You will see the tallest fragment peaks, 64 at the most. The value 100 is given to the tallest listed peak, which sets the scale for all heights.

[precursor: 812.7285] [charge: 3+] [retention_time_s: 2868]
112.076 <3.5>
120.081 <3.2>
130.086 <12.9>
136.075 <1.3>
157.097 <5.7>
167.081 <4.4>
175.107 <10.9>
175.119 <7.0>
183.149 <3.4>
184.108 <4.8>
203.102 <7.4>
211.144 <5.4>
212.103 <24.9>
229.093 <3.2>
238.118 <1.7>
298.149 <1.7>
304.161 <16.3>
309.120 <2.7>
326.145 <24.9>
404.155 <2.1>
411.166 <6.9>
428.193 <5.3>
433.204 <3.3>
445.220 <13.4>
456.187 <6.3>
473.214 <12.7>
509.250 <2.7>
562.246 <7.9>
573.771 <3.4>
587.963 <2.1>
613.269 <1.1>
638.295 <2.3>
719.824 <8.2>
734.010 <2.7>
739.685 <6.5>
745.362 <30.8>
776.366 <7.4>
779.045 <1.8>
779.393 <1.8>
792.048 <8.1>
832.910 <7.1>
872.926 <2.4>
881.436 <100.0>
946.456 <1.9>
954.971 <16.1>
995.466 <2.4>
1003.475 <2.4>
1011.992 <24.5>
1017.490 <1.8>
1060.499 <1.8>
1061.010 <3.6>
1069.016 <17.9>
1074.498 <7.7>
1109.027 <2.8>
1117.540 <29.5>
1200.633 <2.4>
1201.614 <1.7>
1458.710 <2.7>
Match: TTPNNFPLLYEEALRDEEER [high]
Molecular formula: C106H162N28O38
Calculated monoisotopic mass: 2435.1605 Da
Bond coverage: 17 of 19
From protein: Melanoma-associated antigen B4 (MAGEB4, O15481)
Protein positions: 295-314
Protein's organism: Homo sapiens
Measured neutral mass: 2435.164 Da
Order not shown by the fragments: L14-D16
Ions assigned: [(175.12, "y1"), (304.16, "y2"), (433.20, "y3"), (562.25, "y4"), (946.46, "y7"), (1017.49, "y8"), (509.25, "y8++"), (573.77, "y9++"), (638.30, "y10++"), (719.82, "y11++"), (776.37, "y12++"), (832.91, "y13++"), (881.44, "y14++"), (954.97, "y15++"), (1011.99, "y16++"), (1069.02, "y17++"), (1117.54, "y18++"), (745.36, "y18+++"), (779.05, "y19+++"), (203.10, "b2"), (872.93, "y14-NH3++"), (1003.48, "y16-NH3++"), (1060.50, "y17-NH3++"), (1109.03, "y18-NH3++"), (175.11, "a2"), (183.15, "PL-CO internal"), (184.11, "PN-CO internal"), (211.14, "PL internal"), (212.10, "PN internal"), (229.09, "NN internal"), (326.15, "PNN internal"), (473.21, "PNNF internal"), (120.08, "imm. F"), (136.08, "imm. Y"), (1061.01, "y17-NH3++ isotope")]

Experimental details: Sample species: Homo sapiens. Note that fragmentation was by HCD.